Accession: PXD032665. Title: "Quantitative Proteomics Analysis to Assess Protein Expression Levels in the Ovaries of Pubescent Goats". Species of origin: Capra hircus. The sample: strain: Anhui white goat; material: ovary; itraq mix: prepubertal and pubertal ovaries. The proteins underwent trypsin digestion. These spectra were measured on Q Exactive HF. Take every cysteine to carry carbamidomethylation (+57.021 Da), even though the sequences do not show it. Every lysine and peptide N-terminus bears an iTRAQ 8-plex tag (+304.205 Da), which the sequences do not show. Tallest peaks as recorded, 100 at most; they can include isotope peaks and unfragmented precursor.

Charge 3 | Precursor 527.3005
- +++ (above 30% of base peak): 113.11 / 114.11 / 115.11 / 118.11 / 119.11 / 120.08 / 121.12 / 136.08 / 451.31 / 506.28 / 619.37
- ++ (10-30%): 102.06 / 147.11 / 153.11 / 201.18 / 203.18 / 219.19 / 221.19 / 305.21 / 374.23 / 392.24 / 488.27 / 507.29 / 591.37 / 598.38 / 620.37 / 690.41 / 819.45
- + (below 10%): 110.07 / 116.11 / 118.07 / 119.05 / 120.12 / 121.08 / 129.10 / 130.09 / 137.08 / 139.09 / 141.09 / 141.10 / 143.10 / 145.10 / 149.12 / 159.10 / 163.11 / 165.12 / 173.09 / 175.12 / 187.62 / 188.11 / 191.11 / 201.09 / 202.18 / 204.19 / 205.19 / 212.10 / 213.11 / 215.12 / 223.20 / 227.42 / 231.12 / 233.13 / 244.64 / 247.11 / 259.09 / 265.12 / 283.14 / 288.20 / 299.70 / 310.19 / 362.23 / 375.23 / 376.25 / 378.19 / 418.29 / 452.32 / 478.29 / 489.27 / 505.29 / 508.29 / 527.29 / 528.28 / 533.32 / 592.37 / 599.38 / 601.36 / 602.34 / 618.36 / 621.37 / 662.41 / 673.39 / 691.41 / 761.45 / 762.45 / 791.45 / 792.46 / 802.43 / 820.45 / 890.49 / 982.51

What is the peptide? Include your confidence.
SNLAEYFK (0.99)

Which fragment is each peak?
m/z 451.31: y1
m/z 598.38: y2
m/z 299.70: y2^2
m/z 761.45: y3
m/z 890.49: y4
m/z 392.24: b1
m/z 506.28: b2
m/z 619.37: b3
m/z 690.41: b4
m/z 819.45: b5
m/z 982.51: b6
m/z 488.27: b2-18
m/z 601.36: b3-18
m/z 602.34: b3-17
m/z 802.43: b5-17
m/z 478.29: a2
m/z 591.37: a3
m/z 662.41: a4
m/z 791.45: a5
m/z 173.09: AE-28 internal
m/z 201.09: AE internal
m/z 102.06: Imm-E
m/z 136.08: Imm-Y
m/z 305.21: whole tag
m/z 113.11: tag reporter
m/z 114.11: tag reporter
m/z 115.11: tag reporter
m/z 116.11: tag reporter
m/z 118.11: tag reporter
m/z 119.11: tag reporter
m/z 120.12: tag reporter
m/z 121.12: tag reporter
m/z 137.08: Imm-Y M+1
m/z 452.32: y1 M+1
m/z 507.29: b2 M+1
m/z 508.29: b2 M+2
m/z 592.37: a3 M+1
m/z 599.38: y2 M+1
m/z 620.37: b3 M+1
m/z 621.37: b3 M+2
m/z 691.41: b4 M+1
m/z 762.45: y3 M+1
m/z 792.46: a5 M+1
m/z 820.45: b5 M+1

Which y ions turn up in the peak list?
y1, y2, y3 and y4.

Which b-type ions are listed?
b1, b2, b3, b4, b5 and b6.

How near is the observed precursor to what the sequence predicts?
theoretical_mz=527.3028; error=-4.5 ppm.

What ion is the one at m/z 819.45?
Assignment for m/z 819.45: b5, i.e. the first 5 residues (SNLAE), charge 1+.